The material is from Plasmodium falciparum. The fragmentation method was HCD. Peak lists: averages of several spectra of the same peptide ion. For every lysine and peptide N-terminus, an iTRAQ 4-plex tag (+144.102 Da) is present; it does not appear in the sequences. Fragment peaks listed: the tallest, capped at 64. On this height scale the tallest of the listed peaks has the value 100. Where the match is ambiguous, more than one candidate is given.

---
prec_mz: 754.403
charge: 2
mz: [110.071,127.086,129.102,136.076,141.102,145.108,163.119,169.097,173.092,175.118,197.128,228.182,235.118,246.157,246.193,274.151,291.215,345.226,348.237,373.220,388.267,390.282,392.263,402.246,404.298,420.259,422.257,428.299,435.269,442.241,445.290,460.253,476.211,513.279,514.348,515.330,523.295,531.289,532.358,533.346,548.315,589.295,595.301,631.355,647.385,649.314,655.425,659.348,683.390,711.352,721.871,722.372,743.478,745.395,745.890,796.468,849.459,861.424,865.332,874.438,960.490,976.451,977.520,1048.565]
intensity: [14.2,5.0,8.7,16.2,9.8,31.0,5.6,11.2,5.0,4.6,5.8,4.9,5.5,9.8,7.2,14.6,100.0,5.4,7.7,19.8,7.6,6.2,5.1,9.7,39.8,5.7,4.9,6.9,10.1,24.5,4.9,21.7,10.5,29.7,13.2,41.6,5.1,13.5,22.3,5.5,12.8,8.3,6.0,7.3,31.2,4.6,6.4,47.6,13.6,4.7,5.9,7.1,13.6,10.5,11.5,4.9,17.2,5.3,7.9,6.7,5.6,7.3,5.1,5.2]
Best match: EVSAQW[Oxidation]DQLK (0.99)
Mods: oxidation on W6
Share of listed intensity explained: 65%
Bonds covered: 9 of 9
Ions assigned: 145.108 = cleaved tag | 246.157 = a1 | 274.151 = b1 | 291.215 = y1 | 345.226 = a2 | 373.220 = b2 | 404.298 = y2 | 442.241 = b3-H2O | 460.253 = b3 | 513.279 = b4-H2O | 514.348 = y3-H2O | 515.330 = y3-NH3 | 531.289 = b4 | 532.358 = y3 | 631.355 = a5 | 647.385 = y4 | 659.348 = b5 | 745.395 = precursor-H2O++ | 745.890 = precursor-NH3++ | 849.459 = y5 | 861.424 = b6 | 960.490 = y6-NH3 | 976.451 = b7 | 977.520 = y6 | 1048.565 = y7